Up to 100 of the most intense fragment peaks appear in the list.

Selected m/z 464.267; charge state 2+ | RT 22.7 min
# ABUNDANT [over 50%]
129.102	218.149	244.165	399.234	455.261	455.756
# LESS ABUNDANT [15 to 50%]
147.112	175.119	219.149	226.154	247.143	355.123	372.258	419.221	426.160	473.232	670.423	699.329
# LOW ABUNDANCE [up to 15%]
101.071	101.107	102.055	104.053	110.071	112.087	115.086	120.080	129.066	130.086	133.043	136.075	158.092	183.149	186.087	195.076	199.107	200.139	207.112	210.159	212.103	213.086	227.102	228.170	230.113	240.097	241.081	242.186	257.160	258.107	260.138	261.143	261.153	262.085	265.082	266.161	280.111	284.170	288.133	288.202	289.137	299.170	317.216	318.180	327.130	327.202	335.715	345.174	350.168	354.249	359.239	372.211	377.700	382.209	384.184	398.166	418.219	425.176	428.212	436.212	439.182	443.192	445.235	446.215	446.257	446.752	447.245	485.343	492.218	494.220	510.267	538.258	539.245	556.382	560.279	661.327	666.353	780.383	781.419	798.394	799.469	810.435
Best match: QENALKPK
Estimated confidence: very strong
Chemical formula: C40H70N12O13; Calculated mass: 926.5185 Da; Matched intensity: 51%; Backbone bonds with an ion: 7 of 7; Measured neutral mass: 926.519 Da; Residues whose order the peaks leave open: none
Matched peaks:
147.112,y1
244.165,y2
372.258,y3
485.343,y4
556.382,y5
670.423,y6
335.715,y6^2
799.469,y7
258.107,b2
443.192,b4
781.419,b7
129.102,y1-18
130.086,y1-17
226.154,y2-18
354.249,y3-18
327.202,y6-17^2
240.097,b2-18
241.081,b2-17
355.123,b3-17
425.176,b4-18
426.160,b4-17
538.258,b5-18
539.245,b5-17
666.353,b6-18
382.209,b7-18^2
101.071,a1
230.113,a2
455.261,p-18^2
455.756,p-17^2
299.170,int NAL
428.212,int ENAL
101.107,K immonium
102.055,E immonium

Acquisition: The sample under study is from Homo sapiens. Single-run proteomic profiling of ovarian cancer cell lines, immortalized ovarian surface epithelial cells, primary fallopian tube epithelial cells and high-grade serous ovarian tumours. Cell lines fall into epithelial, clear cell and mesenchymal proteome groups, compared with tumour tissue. Recorded for this sample: material: primary fallopian tube epithelial cells. The protease here was trypsin. The method of fragmentation was HCD.